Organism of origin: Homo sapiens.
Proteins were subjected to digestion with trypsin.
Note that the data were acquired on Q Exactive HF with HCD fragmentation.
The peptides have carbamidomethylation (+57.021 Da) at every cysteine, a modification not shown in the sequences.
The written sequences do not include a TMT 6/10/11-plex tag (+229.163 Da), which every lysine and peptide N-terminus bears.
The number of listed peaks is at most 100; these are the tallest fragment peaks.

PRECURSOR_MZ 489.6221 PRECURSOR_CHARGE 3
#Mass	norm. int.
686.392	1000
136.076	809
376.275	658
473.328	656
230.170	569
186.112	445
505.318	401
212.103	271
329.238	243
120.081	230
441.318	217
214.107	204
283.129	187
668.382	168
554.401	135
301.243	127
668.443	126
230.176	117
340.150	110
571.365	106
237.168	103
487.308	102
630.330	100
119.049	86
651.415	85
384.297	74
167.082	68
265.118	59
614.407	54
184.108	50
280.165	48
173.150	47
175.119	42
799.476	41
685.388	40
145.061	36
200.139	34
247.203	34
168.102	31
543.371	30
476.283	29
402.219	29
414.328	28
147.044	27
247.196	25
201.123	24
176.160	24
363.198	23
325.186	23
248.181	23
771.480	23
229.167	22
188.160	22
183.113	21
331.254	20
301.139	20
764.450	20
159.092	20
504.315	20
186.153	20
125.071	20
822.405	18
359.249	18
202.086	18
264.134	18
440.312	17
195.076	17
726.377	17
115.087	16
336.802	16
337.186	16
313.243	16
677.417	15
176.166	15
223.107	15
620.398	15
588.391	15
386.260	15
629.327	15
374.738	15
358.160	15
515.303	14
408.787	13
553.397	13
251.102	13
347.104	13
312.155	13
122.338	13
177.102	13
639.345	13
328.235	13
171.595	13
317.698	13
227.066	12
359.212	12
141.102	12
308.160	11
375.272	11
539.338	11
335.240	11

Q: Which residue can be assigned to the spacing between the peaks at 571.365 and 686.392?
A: The separation is 115.027, consistent with aspartate (D) at residue mass 115.027.

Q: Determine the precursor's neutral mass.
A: The neutral mass is 1465.844 Da, from (m/z − 1.00728) × 3.

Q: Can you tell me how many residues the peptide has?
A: Length: 8 residues.

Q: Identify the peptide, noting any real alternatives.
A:
1. VIEDIYEK: 98%

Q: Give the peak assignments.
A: 686.392 = b4, 136.076 = Y immonium, 376.275 = y1, 230.170 = intact tag, 505.318 = y2, 329.238 = b1, 668.382 = y3, 301.243 = a1, 340.150 = IED-18 internal, 571.365 = b3, 487.308 = y2-18, 799.476 = b5, 543.371 = a3, 414.328 = a2, 771.480 = a5, 359.249 = y1-17, 358.160 = IED internal

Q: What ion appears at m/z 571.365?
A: The signal at m/z 571.365 corresponds to b3, namely the first 3 residues (VIE), charge 1+.

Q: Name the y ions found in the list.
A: y1, y2 and y3.

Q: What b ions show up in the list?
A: b1, b3, b4 and b5.